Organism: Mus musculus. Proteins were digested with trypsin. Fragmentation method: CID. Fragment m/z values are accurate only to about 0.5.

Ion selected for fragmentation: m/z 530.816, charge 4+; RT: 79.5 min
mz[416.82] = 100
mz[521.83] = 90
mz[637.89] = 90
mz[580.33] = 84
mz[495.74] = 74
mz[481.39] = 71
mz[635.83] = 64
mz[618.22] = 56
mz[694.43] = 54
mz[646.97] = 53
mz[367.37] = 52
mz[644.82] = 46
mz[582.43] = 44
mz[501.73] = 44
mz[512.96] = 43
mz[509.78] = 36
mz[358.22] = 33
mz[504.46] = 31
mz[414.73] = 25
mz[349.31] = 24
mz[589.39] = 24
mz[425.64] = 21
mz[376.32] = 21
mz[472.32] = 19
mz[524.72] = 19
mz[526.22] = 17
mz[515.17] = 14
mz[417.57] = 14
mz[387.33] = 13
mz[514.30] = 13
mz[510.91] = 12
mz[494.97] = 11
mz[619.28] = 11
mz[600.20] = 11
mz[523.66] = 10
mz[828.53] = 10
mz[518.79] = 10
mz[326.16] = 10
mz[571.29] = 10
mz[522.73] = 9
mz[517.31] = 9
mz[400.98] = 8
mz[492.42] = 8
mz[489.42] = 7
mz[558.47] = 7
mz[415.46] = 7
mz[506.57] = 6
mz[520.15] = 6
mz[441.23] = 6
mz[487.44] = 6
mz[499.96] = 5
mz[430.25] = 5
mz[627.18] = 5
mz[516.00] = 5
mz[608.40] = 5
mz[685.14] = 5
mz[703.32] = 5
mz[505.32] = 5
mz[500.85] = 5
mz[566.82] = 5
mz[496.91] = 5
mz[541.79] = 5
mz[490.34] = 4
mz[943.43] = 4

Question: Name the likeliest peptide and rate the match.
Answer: [TMT6plex]-SLTSPLDDTEVK[TMT6plex]K[TMT6plex], secure, 99%

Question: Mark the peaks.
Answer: 376.32 y1 | 367.37 y2^2 | 416.82 y3^2 | 481.39 y4^2 | 589.39 y6^2 | 646.97 y7^2 | 501.73 y9^3 | 430.25 b2 | 618.22 b4 | 828.53 b6 | 414.73 b6^2 | 943.43 b7 | 472.32 b7^2 | 580.33 b9^2 | 644.82 b10^2 | 694.43 b11^2 | 571.29 b9-18^2 | 635.83 b10-18^2 | 358.22 y1-18 or b5^2 | 619.28 b4 iso1

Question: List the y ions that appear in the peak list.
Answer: y1, y2, y3, y4, y6, y7 and y9.

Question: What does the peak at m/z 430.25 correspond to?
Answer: m/z 430.25: b2, the first 2 residues (SL), charge 1+.

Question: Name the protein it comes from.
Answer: Vesicle-associated membrane protein-associated protein B (Vapb, Q9QY76), residues 156 to 168.